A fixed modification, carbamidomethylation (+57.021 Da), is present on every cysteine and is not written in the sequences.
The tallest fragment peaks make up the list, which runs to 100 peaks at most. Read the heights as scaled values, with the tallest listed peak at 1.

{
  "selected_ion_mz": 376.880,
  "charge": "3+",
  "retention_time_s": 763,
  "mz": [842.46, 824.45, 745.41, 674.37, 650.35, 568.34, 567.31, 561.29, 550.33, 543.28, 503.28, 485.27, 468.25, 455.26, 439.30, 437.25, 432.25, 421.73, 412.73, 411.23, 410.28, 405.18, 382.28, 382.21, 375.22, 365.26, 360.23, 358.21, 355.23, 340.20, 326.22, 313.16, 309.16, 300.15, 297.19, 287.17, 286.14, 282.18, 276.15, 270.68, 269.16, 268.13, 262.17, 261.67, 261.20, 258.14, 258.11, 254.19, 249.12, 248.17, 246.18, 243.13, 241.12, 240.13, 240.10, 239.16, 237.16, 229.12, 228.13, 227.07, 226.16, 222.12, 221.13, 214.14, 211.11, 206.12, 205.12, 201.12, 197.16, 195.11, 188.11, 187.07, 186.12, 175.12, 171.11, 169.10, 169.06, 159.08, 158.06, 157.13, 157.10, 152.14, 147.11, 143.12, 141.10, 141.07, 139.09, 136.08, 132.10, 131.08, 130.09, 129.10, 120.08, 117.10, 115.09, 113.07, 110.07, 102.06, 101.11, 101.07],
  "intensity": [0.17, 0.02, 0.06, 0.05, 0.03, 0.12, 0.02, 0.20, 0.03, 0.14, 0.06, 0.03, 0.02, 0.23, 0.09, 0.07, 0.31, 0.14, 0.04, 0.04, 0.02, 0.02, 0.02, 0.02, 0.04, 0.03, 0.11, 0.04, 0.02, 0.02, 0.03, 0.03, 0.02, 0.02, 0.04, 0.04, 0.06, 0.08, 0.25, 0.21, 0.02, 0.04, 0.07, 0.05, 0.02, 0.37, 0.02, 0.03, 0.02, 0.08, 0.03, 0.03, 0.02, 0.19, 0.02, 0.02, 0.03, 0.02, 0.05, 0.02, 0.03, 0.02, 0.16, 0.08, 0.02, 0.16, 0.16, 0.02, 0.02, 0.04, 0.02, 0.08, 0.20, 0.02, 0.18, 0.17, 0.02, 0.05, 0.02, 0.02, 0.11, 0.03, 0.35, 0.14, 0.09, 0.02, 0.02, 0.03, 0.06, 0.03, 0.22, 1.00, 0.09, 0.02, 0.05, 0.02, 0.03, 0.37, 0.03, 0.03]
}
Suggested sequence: TGKPALEGVEK
Confidence: 0.99
Modified residues: none
Formula: C49H85N13O17
Monoisotopic mass: 1127.6186 Da
Intensity explained: 57%
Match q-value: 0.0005
Observed mass: 1127.618 Da
Matched peaks:
101.11  immonium K
102.06  immonium E
129.10  y1-H2O
130.09  y1-NH3
131.08  a2
141.07  b2-H2O
147.11  y1
159.08  b2
188.11  y3 2+
228.13  b5 2+
258.14  y2-H2O
268.13  internal EGV-H2O
269.16  b3-H2O
276.15  y2
282.18  internal PAL
286.14  internal EGV
287.17  b3
297.19  internal KPA
300.15  internal LEG
375.22  y3
410.28  internal KPAL
411.23  internal PALE
412.73  y8-H2O 2+
421.73  y8 2+
432.25  y4
437.25  b5-H2O
455.26  b5
468.25  internal PALEG
543.28  y5-H2O
550.33  b6-H2O
561.29  y5
567.31  internal PALEGV
568.34  b6
674.37  y6
745.41  y7
824.45  y8-H2O
842.46  y8

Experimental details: Proteins were proteolysed with trypsin. Spectra were acquired by HCD fragmentation; the instrument was Q Exactive HF.